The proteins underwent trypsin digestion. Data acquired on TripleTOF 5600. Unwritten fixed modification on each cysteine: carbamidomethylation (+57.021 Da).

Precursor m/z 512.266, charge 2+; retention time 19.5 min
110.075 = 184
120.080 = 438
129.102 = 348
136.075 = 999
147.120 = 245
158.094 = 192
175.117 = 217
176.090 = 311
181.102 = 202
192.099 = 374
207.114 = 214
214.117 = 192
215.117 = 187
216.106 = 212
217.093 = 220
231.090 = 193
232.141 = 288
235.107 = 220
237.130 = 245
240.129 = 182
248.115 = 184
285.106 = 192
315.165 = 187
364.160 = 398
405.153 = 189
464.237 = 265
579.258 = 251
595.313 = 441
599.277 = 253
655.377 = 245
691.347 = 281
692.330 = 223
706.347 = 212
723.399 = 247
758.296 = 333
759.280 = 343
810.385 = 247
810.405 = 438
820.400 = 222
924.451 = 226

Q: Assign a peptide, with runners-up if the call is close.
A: VNSQSYLGR
Posterior probability: 0.99

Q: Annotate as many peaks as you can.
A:
136.075 Y immonium
595.313 y5
810.405 y7
232.141 y2
924.451 y8
175.117 y1
706.347 y6-NH3
158.094 y1-NH3
214.117 b2
215.117 y2-NH3

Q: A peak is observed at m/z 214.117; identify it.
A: m/z 214.117 = b2; the first 2 residues (VN), charge 1+.

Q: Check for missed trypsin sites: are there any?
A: There are none.

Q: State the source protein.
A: IQ domain-containing protein N (Iqcn, A0A1D5RMD1), residues 516 to 524.

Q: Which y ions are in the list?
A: y1, y2, y5, y7 and y8.